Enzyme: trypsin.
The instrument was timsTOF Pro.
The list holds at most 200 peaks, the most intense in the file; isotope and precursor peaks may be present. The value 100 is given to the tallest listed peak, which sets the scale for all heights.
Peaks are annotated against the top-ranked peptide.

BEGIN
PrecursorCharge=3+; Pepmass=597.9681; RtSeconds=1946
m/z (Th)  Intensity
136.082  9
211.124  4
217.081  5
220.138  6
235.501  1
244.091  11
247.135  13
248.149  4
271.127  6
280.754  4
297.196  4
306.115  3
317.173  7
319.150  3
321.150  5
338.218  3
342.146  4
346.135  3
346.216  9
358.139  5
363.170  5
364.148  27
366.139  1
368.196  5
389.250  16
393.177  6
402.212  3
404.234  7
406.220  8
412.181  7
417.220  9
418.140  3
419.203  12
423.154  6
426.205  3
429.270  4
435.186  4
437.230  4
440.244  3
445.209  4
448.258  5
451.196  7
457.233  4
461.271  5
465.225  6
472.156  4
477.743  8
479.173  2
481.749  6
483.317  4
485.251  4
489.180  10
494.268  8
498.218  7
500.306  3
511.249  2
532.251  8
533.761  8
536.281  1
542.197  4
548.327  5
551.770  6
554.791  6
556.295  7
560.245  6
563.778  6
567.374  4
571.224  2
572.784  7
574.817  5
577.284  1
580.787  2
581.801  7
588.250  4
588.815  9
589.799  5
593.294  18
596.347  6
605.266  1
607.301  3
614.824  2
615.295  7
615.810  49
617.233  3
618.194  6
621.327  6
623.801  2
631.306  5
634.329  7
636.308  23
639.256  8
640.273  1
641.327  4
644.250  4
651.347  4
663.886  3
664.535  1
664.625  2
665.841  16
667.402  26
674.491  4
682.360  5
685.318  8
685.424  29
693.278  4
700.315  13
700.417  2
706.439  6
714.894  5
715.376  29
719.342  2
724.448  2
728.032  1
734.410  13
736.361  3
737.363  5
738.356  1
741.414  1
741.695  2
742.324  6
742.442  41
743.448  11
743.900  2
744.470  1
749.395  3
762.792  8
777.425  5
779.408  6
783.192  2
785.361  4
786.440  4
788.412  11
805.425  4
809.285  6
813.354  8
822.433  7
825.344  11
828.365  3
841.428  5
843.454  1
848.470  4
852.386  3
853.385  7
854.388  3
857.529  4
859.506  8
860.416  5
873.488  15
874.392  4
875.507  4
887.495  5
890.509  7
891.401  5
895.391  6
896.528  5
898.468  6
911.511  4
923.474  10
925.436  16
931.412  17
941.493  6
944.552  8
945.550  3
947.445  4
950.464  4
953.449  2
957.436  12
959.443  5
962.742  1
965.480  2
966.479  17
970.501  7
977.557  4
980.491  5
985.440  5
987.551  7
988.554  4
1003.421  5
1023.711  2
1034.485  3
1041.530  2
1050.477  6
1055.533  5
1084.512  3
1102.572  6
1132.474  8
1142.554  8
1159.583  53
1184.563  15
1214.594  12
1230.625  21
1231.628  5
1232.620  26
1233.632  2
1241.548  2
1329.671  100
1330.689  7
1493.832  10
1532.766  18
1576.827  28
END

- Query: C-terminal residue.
  Lysine, K.

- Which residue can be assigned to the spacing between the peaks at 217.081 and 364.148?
  The gap equals 147.067 and corresponds to phenylalanine (F), which has a residue mass of 147.068.

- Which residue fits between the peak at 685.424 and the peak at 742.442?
  Taking the difference yields 57.018, in agreement with glycine (G), residue mass 57.021.

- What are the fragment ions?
  217.081 is b2, 244.091 is int. AGD, 346.135 is b3-H2O, 364.148 is b3, 418.140 is int. GDNM, 445.209 is b4-H2O, 494.268 is y9²⁺, 500.306 is y4-NH3, 607.301 is y12-NH3²⁺, 615.810 is y12²⁺, 667.402 is y6-H2O, 685.424 is y6, 724.448 is y7-H2O, 742.442 is y7, 743.448 is y7 13C, 779.408 is y15-H2O²⁺, 788.412 is y15²⁺, 873.488 is y8, 970.501 is y9-NH3, 1050.477 is b10, 1102.572 is y10, 1142.554 is y11-NH3, 1159.583 is y11, 1230.625 is y12, 1231.628 is y12 13C, 1329.671 is y13

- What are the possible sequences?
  {"TDFVVAGDNMGPAKLEK": "confident"}

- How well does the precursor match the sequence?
  Theory gives m/z 597.9697; the error is then -2.7 ppm.

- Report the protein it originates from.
  DNA ligase (ligA, A5FE87), residues 630 to 646.